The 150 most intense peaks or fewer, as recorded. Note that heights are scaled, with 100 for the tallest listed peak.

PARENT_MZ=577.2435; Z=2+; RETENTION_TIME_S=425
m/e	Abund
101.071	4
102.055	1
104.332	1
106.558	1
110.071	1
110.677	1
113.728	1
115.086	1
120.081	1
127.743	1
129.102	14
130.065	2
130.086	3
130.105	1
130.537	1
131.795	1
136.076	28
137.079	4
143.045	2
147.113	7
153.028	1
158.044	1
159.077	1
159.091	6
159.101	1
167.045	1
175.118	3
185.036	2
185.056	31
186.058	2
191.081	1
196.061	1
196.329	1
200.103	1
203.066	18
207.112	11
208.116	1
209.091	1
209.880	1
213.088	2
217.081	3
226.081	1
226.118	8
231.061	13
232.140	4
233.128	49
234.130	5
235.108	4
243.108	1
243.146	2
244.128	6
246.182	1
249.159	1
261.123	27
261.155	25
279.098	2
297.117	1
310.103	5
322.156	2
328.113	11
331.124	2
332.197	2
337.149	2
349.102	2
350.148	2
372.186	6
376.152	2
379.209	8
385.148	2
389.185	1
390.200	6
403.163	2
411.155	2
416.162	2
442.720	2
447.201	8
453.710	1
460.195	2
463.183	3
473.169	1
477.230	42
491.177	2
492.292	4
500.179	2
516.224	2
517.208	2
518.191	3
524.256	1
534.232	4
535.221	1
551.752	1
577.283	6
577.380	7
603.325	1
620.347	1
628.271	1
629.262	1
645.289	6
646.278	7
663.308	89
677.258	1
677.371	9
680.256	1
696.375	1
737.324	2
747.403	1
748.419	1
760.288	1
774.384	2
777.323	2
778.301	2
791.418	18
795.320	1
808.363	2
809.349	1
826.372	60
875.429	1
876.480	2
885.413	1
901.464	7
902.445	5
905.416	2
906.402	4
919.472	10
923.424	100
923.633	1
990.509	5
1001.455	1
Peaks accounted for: 147.113: y1, 261.155: y2, 390.200: y3, 477.230: y4, 663.308: y5, 826.372: y6, 923.424: y7, 231.061: b2, 328.113: b3, 491.177: b4, 677.258: b5, 129.102: y1-H2O, 130.086: y1-NH3, 243.146: y2-H2O, 244.128: y2-NH3, 372.186: y3-H2O, 646.278: y5-NH3, 808.363: y6-H2O, 809.349: y6-NH3, 905.416: y7-H2O, 906.402: y7-NH3, 310.103: b3-H2O, 473.169: b4-H2O, 203.066: a2, 463.183: a4, 213.088: int. DP, 217.081: int. SE, 233.128: int. PY-CO, 261.123: int. PY, 322.156: int. YW-CO, 331.124: int. SEN, 350.148: int. YW, 376.152: int. DPY, 385.148: int. WSE-H2O, 403.163: int. WSE, 447.201: int. PYW, 534.232: int. PYWS, 777.323: int. PYWSEN, 102.055: imm(E), 136.076: imm(Y), 159.091: imm(W), 130.105: y1-H2O isotope, 137.079: imm(Y) isotope, 234.130: int. PY-CO isotope
Candidates: {"DDPYWSENK": "99%"}
Precursor error: +0.1 ppm
Explained intensity: 71%
Order not fixed by the main ion series: none

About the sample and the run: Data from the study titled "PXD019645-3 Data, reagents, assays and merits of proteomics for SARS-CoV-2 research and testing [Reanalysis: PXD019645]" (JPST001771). Conditions of this sample: material: cells. The proteins underwent trypsin digestion. The data come from Orbitrap Fusion Lumos.